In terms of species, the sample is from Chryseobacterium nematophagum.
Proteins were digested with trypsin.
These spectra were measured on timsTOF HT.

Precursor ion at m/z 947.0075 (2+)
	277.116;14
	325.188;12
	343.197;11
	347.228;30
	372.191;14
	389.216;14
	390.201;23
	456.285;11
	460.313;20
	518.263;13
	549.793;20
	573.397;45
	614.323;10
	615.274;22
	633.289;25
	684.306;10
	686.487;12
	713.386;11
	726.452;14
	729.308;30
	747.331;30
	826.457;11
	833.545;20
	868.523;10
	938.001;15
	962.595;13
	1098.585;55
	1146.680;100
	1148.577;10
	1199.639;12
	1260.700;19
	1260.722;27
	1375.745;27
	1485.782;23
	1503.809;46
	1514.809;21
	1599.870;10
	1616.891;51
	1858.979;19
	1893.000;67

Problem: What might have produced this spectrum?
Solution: EFLQN[Deamidated]NPSEFILLSIK (very high, 98%)

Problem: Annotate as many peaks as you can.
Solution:
277.116  b2
347.228  y3
372.191  b3-H2O
389.216  int FLQ
390.201  b3
460.313  y4
518.263  b4
573.397  y5
615.274  b5-H2O
633.289  b5
686.487  y6
747.331  b6
833.545  y7
938.001  prec-H2O 2+
962.595  y8
1146.680  y10
1260.722  y11
1375.745  y12
1485.782  y13-H2O
1503.809  y13
1599.870  y14-NH3
1616.891  y14
1893.000  prec

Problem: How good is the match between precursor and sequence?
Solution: Against the calculated m/z of 947.0038, the error is +3.9 ppm.